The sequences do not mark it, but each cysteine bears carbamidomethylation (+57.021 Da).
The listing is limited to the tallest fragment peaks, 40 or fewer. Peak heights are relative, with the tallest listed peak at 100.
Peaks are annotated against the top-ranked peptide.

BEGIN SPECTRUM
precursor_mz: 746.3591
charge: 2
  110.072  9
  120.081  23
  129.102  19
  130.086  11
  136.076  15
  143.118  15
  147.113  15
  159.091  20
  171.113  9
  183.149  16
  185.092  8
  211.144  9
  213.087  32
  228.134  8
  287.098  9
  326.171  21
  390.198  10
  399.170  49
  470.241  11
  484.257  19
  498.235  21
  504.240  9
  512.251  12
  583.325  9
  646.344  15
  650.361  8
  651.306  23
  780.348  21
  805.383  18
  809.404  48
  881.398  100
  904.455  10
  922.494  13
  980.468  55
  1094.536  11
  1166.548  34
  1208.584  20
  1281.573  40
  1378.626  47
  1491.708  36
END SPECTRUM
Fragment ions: 147.113 y1 +K | 390.198 y3 +NE | 504.240 y4 +N | 651.306 y5 +F | 780.348 y6 +E | 881.398 y7 +T | 980.468 y8 +V | 1166.548 y9 +W | 1281.573 y10 +D | 1378.626 y11 +P | 211.144 b2 +LP | 326.171 b3 +D | 512.251 b4 +W | 129.102 y1-H2O | 130.086 y1-NH3 | 183.149 a2 | 484.257 a4 | 1491.708 p | 185.092 internal PD-CO | 213.087 internal PD | 498.235 internal PDWV | 120.081 immonium F | 159.091 immonium W
First choice: LPDWVTEFNNEK
Match confidence: 0.99
Mods: none
Chemical formula: C68H98N16O22
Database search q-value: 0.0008
From protein: Predicted pyrophosphatase or phosphodiesterase, AlkP superfamily (SAMN05444388_102662, A0A1M5JRF8)
Residues the ladder does not order: N10-E11

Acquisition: This sample is of Flavobacterium johnsoniae origin. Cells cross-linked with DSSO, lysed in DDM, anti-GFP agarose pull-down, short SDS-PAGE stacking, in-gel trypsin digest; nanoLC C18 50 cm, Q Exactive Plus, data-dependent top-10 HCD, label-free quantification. Sample details: strain: CJ1827 (streptomycin-resistant derivative of ATCC 17061); material: cell lysate; medium: Casitone Yeast Extract (CYE); extract: anti-GFP co-immunoprecipitation after DSSO cross-linking. The protein sample was treated with trypsin for digestion. Note that the instrument was Q Exactive Plus. Note that fragments of known charge are reported as if singly charged.